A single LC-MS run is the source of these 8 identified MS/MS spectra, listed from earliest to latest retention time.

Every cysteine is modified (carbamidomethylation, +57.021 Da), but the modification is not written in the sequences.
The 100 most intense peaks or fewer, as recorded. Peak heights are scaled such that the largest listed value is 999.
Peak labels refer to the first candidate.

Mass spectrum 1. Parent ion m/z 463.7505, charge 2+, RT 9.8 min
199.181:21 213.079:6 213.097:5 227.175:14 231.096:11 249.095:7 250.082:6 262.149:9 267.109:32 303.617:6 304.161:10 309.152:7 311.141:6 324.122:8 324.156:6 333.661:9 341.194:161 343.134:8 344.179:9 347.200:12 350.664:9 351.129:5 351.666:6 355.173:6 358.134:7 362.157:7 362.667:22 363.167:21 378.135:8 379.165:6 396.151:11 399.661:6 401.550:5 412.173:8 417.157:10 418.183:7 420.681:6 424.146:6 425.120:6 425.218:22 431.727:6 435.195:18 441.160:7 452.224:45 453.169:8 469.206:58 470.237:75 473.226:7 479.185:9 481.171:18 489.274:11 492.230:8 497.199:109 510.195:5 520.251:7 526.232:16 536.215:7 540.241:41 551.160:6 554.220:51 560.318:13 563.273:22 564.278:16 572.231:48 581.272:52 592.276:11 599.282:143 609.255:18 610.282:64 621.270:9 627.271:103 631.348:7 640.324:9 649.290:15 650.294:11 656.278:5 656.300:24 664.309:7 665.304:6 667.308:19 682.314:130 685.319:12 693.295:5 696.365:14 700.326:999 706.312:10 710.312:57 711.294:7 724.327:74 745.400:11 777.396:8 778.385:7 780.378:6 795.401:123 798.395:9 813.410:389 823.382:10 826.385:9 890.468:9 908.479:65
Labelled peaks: 341.194 y3 | 470.237 y4 | 599.282 y5 | 700.326 y6 | 350.664 y6++ | 813.410 y7 | 227.175 b2 | 452.224 y4-H2O | 581.272 y5-H2O | 682.314 y6-H2O | 795.401 y7-H2O | 199.181 a2 | 231.096 internal-TE | 267.109 internal-EH | 344.179 internal-LTE | 396.151 internal-EEH | 473.226 internal-LTEE | 497.199 internal-TEEH
Potential peptides:
#1 ILTEEHGK: 0.99

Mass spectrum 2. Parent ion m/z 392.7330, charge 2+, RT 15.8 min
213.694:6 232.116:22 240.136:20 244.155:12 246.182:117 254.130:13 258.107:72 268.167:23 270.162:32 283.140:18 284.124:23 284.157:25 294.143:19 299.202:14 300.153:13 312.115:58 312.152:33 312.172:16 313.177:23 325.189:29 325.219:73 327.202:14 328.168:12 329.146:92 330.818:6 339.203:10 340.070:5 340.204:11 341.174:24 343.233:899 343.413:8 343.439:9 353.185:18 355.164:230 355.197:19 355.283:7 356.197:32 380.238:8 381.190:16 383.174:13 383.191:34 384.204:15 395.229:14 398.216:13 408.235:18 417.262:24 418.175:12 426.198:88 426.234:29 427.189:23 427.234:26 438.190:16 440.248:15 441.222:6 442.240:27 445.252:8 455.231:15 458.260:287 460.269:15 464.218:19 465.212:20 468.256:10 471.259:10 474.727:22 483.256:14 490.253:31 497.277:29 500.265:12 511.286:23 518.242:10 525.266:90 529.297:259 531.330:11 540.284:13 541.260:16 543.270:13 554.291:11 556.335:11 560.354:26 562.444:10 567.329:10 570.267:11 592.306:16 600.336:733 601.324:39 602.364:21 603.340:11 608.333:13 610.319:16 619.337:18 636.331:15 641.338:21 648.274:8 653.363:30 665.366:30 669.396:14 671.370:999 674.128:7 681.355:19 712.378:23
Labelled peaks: 246.182 y2 | 343.233 y3 | 458.260 y4 | 529.297 y5 | 600.336 y6 | 671.370 y7 | 327.202 b4 | 440.248 y4-H2O | 511.286 y5-H2O | 653.363 y7-H2O | 258.107 internal-AAD | 284.124 internal-ADP | 329.146 internal-AAAD | 383.191 internal-ADPV
Potential peptides:
#1 IAAADPVK: 0.99

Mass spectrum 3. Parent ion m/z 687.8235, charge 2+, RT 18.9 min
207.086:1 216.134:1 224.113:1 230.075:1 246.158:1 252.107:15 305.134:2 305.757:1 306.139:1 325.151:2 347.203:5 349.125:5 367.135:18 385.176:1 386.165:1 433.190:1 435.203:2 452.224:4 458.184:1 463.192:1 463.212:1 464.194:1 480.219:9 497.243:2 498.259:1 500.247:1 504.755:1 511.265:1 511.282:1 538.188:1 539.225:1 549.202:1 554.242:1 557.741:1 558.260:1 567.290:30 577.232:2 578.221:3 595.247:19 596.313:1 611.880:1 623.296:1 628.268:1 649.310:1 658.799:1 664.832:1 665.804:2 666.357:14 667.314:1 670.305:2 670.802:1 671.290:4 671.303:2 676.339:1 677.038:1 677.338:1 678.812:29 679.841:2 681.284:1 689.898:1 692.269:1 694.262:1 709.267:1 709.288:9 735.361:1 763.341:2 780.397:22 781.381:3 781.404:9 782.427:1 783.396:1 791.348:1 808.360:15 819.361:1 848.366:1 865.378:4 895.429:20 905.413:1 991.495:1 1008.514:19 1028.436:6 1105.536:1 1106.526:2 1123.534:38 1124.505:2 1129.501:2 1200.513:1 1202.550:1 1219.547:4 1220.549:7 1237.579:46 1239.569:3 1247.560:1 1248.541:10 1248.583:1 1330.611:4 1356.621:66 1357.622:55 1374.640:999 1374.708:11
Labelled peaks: 246.158 y2 | 347.203 y3 | 567.290 y5 | 666.357 y6 | 780.397 y7 | 895.429 y8 | 1008.514 y9 | 504.755 y9++ | 1123.534 y10 | 1237.579 y11 | 252.107 b2 | 367.135 b3 | 480.219 b4 | 595.247 b5 | 709.288 b6 | 808.360 b7 | 865.378 b8 | 433.190 b8++ | 1028.436 b9 | 1129.501 b10 | 1200.513 b11 | 991.495 y9-NH3 | 1105.536 y10-H2O | 1106.526 y10-NH3 | 1220.549 y11-NH3 | 349.125 b3-H2O | 463.192 b4-NH3 | 577.232 b5-H2O | 578.221 b5-NH3 | 692.269 b6-NH3 | 848.366 b8-NH3 | 224.113 a2 | 452.224 a4 | 678.812 parent-H2O++ | 1374.640 parent | 386.165 internal-DNVG | 781.404 y7 isotope
Potential peptides:
#1 HNDLDNVGYTAR: 0.99

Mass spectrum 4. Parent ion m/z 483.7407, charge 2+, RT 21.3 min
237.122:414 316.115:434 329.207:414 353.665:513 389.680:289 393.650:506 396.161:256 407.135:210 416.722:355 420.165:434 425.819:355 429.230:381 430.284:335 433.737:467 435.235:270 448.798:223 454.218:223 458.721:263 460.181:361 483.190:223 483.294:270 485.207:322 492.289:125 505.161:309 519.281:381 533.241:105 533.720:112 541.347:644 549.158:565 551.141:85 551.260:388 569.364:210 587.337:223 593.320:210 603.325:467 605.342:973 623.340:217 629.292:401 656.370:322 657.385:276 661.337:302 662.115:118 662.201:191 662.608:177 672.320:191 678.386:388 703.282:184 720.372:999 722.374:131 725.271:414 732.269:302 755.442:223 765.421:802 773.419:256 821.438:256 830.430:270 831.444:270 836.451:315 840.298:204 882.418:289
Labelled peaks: 435.235 y3 | 605.342 y5 | 720.372 y6 | 541.347 y5-CH4SO | 656.370 y6-CH4SO | 755.442 y7-CH4SO
Potential peptides:
#1 M(ox)VDAVM(ox)IR: 0.90

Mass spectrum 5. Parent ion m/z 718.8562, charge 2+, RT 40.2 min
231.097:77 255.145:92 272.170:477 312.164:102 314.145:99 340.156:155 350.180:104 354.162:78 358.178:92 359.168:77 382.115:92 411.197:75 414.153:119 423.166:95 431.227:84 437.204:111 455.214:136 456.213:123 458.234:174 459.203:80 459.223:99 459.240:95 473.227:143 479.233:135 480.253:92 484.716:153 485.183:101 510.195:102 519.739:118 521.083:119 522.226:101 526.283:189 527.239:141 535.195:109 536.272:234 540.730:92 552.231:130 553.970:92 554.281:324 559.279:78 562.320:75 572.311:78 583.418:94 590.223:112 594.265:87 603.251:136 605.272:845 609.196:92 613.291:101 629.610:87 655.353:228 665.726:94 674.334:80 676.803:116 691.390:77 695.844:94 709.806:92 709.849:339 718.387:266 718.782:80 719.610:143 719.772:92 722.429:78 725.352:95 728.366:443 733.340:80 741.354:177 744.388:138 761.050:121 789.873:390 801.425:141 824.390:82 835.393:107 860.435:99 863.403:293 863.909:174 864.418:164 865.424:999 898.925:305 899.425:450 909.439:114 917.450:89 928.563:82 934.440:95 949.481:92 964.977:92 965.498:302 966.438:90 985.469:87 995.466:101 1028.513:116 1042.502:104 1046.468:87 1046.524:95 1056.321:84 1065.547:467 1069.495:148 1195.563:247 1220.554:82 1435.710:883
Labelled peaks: 272.170 y2 | 458.234 y4 | 605.272 y5 | 865.424 y7 | 1065.547 y9 | 473.227 b4 | 255.145 y2-NH3 | 801.425 y7-CH4SO | 354.162 b3-H2O | 455.214 b4-H2O | 554.281 b5-H2O | 709.849 parent-H2O++ | 479.233 internal-FLM(ox)A | 459.240 y4 isotope
Potential peptides:
#1 EIETVFLM(ox)ADPR: 0.99

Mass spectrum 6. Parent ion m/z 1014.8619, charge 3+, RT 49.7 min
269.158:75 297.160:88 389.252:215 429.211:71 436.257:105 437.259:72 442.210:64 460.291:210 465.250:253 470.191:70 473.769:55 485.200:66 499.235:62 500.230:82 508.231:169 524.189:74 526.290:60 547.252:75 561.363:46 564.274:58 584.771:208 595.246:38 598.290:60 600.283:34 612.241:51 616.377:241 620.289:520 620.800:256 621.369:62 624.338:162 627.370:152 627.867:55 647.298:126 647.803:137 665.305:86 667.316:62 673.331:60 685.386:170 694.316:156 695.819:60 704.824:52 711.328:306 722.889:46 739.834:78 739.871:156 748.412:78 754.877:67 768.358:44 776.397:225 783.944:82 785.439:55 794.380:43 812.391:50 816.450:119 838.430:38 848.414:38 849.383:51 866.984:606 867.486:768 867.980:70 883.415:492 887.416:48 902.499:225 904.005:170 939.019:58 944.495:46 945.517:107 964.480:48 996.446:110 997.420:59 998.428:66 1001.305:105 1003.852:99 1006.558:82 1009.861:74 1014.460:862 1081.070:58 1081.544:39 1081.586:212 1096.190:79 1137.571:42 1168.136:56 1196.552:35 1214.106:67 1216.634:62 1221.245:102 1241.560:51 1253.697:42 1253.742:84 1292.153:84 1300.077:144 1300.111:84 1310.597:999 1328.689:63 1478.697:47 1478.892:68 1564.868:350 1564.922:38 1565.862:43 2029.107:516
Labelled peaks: 389.252 y3 | 460.291 y4 | 616.377 y6 | 816.450 y8 | 1253.742 y12 | 627.370 y12++ | 1564.868 y15 | 866.984 y17++ | 902.499 y18++ | 2029.107 y21 | 470.191 b4 | 711.328 b7 | 812.391 b8 | 883.415 b9 | 1310.597 b14 | 1478.697 b16 | 1006.558 y21-NH3++ | 524.189 b5-NH3 | 595.246 b6-NH3 | 694.316 b7-NH3 | 794.380 b8-H2O | 996.446 b10-H2O | 997.420 b10-NH3 | 627.867 y12++ isotope | 867.486 y17++ isotope | 867.980 y17++ 2nd isotope | 998.428 b10-NH3 isotope | 1565.862 y15 isotope
Potential peptides:
#1 QPEDAAVTAMPGAAPAPVDPVLQAEGVATLR: 0.90

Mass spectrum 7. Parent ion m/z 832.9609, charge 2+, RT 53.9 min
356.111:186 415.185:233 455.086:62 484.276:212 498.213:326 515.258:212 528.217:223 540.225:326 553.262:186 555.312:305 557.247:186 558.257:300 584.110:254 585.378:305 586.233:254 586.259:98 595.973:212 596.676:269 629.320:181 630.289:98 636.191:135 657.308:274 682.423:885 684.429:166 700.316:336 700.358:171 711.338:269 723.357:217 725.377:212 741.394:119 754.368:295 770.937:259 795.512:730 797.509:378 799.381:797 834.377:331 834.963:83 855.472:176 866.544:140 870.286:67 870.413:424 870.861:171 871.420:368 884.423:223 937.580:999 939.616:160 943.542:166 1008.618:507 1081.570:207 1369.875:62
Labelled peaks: 682.423 y6 | 795.512 y7 | 866.544 y8 | 937.580 y9 | 1008.618 y10 | 415.185 b4 | 657.308 b6 | 799.381 b8 | 870.413 b9 | 871.420 b9 isotope
Potential peptides:
#1 AVEDEIAAALPPLLSR: 0.90

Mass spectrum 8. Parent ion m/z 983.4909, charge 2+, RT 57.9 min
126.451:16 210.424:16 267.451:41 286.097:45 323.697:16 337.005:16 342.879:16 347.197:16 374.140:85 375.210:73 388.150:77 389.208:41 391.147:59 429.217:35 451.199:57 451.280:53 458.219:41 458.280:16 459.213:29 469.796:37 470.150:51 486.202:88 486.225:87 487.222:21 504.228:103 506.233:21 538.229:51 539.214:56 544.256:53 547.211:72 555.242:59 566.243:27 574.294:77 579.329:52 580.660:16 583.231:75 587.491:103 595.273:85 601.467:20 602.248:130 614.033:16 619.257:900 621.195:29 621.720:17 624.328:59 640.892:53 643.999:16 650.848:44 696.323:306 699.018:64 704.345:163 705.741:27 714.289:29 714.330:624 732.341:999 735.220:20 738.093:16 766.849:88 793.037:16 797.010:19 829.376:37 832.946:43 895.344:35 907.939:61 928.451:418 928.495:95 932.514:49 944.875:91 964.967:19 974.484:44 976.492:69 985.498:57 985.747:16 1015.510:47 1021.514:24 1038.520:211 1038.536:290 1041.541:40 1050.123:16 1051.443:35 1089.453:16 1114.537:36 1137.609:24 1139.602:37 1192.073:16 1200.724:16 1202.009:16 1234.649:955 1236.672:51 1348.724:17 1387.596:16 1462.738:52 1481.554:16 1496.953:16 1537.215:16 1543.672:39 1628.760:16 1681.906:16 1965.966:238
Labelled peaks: 1038.520 y9 | 1137.609 y10 | 1234.649 y11 | 1462.738 y13 | 391.147 b4 | 504.228 b5 | 619.257 b6 | 732.341 b7 | 928.451 b9 | 1021.514 y9-NH3 | 486.225 b5-H2O | 714.330 b7-H2O | 704.345 a7 | 974.484 parent-H2O++
Potential peptides:
#1 DSTSLDIPVPDFTQFVGK: 0.90

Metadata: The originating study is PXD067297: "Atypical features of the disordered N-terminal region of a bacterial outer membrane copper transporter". Organism(s): Caulobacter vibrioides NA1000. Sample details: strain: NA1000; medium: PYE. The proteins were cleaved with trypsin. For these measurements the instrument was timsTOF Pro.